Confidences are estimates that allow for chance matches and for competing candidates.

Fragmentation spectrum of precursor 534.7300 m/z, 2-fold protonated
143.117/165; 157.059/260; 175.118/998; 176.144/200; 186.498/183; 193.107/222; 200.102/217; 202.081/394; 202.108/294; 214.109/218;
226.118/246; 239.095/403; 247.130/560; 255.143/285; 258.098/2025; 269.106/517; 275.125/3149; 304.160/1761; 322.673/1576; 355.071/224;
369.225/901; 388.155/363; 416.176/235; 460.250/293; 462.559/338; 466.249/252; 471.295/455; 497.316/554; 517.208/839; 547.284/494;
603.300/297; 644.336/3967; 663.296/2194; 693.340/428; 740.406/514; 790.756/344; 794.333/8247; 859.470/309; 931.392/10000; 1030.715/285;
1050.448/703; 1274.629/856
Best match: HHMTEEER
Est. probability: 0.99
PTMs: none
Chemical formula: C42H65N15O16S
Precursor mass error: +0.0 ppm
Share of listed intensity explained: 60%
Cleavages seen: 5 of 7
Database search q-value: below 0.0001
Source protein: Protein ITPRID2 (ITPRID2, P28290)
Protein positions: 991-998
Organism: Homo sapiens
Measured neutral mass: 1067.445 Da
Cleavage: one end was not made by the enzyme
Residues whose order the peaks leave open: T4-E6
Identified fragments:
y1: 175.118
a2: 247.130
internal HM: 269.106
b2: 275.125
y2: 304.160
b3-H2O: 388.155
y3-NH3: 416.176
y5: 663.296
y6: 794.333
y7: 931.392

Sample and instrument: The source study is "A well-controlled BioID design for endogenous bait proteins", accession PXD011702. The sample was obtained from Homo sapiens. Recorded for this sample: strain: HCT116; material: cells; treatment: doxorubicin and biotin; dose: doxorubicin 1 µM; biotin 50 µM; time: 24 h; medium: McCoy's 5A with dialyzed FBS; extract: streptavidin enrichment of biotinylated proteins. The proteins were cleaved with trypsin. Instrument | Q Exactive. Fragments with a clear isotope pattern were recalculated as singly charged ions.